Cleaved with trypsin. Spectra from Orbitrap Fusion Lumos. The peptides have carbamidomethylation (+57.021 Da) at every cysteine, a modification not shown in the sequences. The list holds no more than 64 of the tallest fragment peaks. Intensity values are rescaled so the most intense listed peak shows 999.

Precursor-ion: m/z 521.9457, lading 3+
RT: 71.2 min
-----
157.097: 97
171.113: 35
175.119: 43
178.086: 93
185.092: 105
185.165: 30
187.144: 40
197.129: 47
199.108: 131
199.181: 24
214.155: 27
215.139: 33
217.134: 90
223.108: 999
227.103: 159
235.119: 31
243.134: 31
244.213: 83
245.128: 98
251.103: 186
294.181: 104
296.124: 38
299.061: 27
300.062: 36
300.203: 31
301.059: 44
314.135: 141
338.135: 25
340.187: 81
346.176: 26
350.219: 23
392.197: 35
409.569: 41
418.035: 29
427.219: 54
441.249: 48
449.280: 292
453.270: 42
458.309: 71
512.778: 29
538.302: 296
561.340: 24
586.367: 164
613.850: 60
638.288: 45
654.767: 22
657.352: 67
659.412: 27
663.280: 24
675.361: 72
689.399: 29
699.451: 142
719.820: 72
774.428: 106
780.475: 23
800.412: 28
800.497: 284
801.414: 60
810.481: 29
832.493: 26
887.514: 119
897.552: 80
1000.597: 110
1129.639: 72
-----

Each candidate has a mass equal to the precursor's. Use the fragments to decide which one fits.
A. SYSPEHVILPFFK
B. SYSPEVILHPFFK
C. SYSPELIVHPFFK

(C)

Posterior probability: 99%
Peak identities: 223.108: a2, 251.103: b2, 294.181: y2, 296.124: int. SPE-H2O, 314.135: int. SPE, 338.135: b3, 340.187: int. PEL, 350.219: int. IVH, 392.197: int. PFF, 409.569: y10+++, 427.219: int. SPEL, 441.249: y3, 453.270: int. PELI, 538.302: y4, 613.850: y10++, 675.361: y5, 689.399: int. PELIVH, 774.428: y6, 887.514: y7, 1000.597: y8, 1129.639: y9
Likely interfering peptide: FPTIQGLIR/2 at m/z 522.81, with 175.119: y1, 245.128: b2, 346.176: b3, 458.309: y4, 586.367: y5, 699.451: y6, 800.497: y7, 897.552: y8